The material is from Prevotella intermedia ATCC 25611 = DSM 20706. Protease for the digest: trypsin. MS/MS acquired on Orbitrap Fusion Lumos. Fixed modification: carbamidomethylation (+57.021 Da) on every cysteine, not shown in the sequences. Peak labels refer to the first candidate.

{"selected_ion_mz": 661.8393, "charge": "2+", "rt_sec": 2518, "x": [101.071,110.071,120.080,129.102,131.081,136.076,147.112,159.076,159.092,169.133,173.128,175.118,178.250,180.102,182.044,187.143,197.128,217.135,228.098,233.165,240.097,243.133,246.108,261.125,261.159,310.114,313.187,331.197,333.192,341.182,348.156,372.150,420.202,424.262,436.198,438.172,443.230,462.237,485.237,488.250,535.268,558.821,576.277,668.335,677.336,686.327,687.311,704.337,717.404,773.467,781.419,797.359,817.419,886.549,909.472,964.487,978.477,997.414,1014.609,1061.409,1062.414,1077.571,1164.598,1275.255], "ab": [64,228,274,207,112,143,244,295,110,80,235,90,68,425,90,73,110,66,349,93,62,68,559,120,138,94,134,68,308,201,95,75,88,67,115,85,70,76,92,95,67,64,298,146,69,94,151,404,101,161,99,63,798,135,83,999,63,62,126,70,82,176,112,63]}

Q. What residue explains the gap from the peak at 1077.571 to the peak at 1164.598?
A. The separation is 87.027, consistent with serine (S) at residue mass 87.032.

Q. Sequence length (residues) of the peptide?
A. 11 residues in total.

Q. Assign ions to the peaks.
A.
mz,ion
964.487,y7
817.419,y6
246.108,b3
704.337,y5
228.098,b3-H2O
333.192,y2
576.277,y4
159.076,b2
120.080,immonium F
147.112,y1
129.102,y1-H2O
341.182,b4-H2O
1077.571,y8
687.311,y5-NH3
261.159,internal LF
131.081,a2
1164.598,y9
159.092,immonium W
488.250,b5-H2O
686.327,y5-H2O
233.165,internal LF-CO
485.237,internal LQNE
462.237,y3
372.150,internal QNE
101.071,immonium Q

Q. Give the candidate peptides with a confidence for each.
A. TGSLFLQNEWK
Est. probability: 0.99
Looks chimeric with: DGHQLILWSVR, 2+, precursor 662.36. Ions: y1 175.118, b3 310.114, b4 438.172, y6 773.467, y7 886.549, y8 1014.609